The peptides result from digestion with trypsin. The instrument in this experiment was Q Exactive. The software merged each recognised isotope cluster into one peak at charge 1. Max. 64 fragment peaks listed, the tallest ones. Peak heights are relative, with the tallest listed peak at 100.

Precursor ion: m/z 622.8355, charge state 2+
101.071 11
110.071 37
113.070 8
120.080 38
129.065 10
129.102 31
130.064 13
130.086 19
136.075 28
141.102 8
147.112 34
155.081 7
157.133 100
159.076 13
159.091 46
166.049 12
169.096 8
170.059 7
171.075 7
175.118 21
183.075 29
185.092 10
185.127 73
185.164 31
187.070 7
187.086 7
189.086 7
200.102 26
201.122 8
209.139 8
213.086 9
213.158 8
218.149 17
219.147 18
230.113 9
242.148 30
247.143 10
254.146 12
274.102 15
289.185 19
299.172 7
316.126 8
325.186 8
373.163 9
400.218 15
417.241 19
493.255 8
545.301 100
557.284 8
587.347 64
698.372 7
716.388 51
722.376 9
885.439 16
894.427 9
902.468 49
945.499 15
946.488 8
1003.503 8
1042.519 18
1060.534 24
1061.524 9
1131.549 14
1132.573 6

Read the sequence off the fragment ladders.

The precursor at m/z 622.8355 with charge 2+ has a neutral mass of 1243.656 Da.

y ladder, read from the C-terminal end, beginning with water plus a proton (19.018):
y1 147.112: +128.094 = K
y2 218.149: +71.037 = A
y3 289.185: +71.036 = A
y4 417.241: +128.056 = Q
y6 587.347: +170.106 = possibly A + V, or G + L/I (order not shown)
y7 716.388: +129.041 = E
y8 902.468: +186.080 = W
y10 1060.534: +158.066 = possibly A + S, or G + T (order not shown)
Intact peptide (MH+) less the final y ion: 184.13 = possibly A + L/I (order not shown)

b ladder from the N-terminus, baseline proton = 1.007:
b2 185.127: +184.120 = possibly A + L/I (order not shown)
b3 242.148: +57.021 = G

Across the two ladders, b 242.148 to the complement of y 902.468: 101.06 = T

Combined: [184.120 Da]GTWE[170.106 Da]QAAK. These steps give only the mass of each gap.

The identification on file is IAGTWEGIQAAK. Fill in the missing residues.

184.120 Da is IA, whose residues add up to 184.121.
170.106 Da is GI, whose residues add up to 170.106.
The whole peptide comes to 1243.656 Da, against 1243.656 measured.

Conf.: 0.99
Peaks accounted for: 101.071 is Imm-Q, 129.065 is internal AG, 129.102 is y(1)-18, 130.086 is y(1)-17, 147.112 is y(1), 157.133 is a(2), 159.076 is internal GT, 159.091 is Imm-W, 185.127 is b(2), 187.070 is internal EG, 200.102 is internal QA, 201.122 is y(2)-17, 218.149 is y(2), 230.113 is internal AGT, 242.148 is b(3), 289.185 is y(3), 299.172 is internal GIQ, 316.126 is internal WE, 325.186 is b(4)-18, 400.218 is y(4)-17, 417.241 is y(4), 493.255 is y(9)-18^2+, 557.284 is y(11)-18^2+, 587.347 is y(6), 698.372 is y(7)-18, 716.388 is y(7), 885.439 is y(8)-17, 902.468 is y(8), 1042.519 is y(10)-18, 1060.534 is y(10)